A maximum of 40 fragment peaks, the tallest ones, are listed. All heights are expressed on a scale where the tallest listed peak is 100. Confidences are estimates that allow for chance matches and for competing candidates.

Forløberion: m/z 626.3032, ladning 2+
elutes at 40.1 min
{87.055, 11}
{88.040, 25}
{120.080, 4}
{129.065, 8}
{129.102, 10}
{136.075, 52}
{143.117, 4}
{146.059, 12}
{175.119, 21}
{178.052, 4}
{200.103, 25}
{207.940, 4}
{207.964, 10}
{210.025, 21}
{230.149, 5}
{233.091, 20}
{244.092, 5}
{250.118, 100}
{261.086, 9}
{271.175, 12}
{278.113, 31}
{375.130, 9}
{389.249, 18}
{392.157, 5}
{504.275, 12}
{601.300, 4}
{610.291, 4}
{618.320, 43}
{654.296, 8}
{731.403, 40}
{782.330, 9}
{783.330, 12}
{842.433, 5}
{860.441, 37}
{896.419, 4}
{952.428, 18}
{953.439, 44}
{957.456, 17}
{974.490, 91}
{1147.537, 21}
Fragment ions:
y1 +R	175.119
y3 +TI	389.249
y4 +D	504.275
y5 +N	618.320
y6 +L	731.403
y7 +E	860.441
y8 +N	974.490
b2 +NY	278.113
b3 +N	392.157
y2-NH3	271.175
y5-NH3	601.300
y7-H2O	842.433
y8-NH3	957.456
b2-NH3	261.086
b3-NH3	375.130
a1	87.055
a2	250.118
int. NE	244.092
imm(D)	88.040
imm(Y)	136.075
What it could be:
1. NYNELNDTIR: firm, 99%
Modifications: none | Explained intensity: 69% | Bond coverage: 7 of 9 | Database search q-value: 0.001 | From protein: Coproheme decarboxylase (chdC, A0A9R0NV20) | Organism: Amycolatopsis mediterranei | Termini: one end was not made by the enzyme | Residues the ladder does not order: N1-Y2, T8-I9

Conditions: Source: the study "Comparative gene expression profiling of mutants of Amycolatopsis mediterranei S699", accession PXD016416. The analysed material came from Amycolatopsis mediterranei S699. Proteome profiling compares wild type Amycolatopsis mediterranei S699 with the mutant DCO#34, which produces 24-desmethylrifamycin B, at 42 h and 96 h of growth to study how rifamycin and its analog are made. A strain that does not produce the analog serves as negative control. Cells lysed in SDS/DTT buffer with heat-freeze cycles and bead beating, acetone/TCA precipitation, trypsin digestion (in-solution or in-gel), nanoLC C18 reversed-phase with data-dependent MS/MS on an Orbitrap. Conditions of this sample: material: cells. Digested with trypsin. The mass spectrometer used for acquisition was Q Exactive.